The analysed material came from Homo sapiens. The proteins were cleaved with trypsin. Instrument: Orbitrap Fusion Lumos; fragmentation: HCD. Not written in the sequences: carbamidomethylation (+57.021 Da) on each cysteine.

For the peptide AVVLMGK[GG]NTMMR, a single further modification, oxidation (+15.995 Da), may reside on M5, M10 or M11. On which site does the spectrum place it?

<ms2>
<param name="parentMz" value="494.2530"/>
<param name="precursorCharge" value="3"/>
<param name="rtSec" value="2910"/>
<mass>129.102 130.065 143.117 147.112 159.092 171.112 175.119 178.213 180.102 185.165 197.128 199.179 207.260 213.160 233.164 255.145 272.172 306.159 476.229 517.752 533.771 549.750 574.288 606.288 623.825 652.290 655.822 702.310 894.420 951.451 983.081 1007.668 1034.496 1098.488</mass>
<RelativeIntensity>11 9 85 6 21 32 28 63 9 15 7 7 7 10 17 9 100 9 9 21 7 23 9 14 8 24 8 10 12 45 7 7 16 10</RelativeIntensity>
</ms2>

The modification must be on M5, not on M10, to fit y5 at 652.290, y6 at 894.420 and y7 at 951.451. y5 at 652.290, y6 at 894.420 and y7 at 951.451 can be explained by M5 but not by M11. Site: M5. Peptide: AVVLM[Oxidation]GK[GG]NTMMR.

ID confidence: 0.99
Ion assignments: 143.12 = a2 | 171.11 = b2 | 175.12 = y1 | 185.17 = int VL-CO | 213.16 = int VL | 306.16 = y2 | 476.23 = y7^2 | 549.75 = y8^2 | 574.29 = y9-CH4SO^2 | 606.29 = y9^2 | 623.83 = y10-CH4SO^2 | 652.29 = y5 | 655.82 = y10^2 | 894.42 = y6 | 951.45 = y7 | 1098.49 = y8